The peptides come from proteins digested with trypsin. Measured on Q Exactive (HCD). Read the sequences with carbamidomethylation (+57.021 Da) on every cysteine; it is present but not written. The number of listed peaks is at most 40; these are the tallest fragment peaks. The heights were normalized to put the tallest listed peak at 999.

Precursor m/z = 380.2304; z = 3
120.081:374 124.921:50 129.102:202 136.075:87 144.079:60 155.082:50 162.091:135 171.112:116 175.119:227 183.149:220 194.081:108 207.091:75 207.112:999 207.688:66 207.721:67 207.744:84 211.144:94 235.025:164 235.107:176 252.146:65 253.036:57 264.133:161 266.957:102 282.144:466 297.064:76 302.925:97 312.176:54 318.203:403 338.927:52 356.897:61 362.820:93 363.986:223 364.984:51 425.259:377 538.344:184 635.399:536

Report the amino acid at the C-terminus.
R = arginine.

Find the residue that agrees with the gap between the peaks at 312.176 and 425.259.
The two peaks differ by 113.083; this matches leucine or isoleucine (L/I), residue mass 113.084.

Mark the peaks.
a2 (207.112); y5 (635.399); y5^2+ (318.203); y3 (425.259); Imm-F (120.081); y1 (175.119); int PI-CO (183.149); y4 (538.344); b2 (235.107); int LG (171.112); int PI (211.144); y2 (312.176)

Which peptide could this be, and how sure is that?
SFLGVPIIHR
Match confidence: 99%

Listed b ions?
b2.

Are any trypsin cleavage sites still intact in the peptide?
No site was missed.

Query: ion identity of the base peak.
The peak at m/z 207.112 is assigned to a2, which represents the first 2 residues (SF), charge 1+, minus CO.

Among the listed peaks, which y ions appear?
y1, y2, y3, y4 and y5.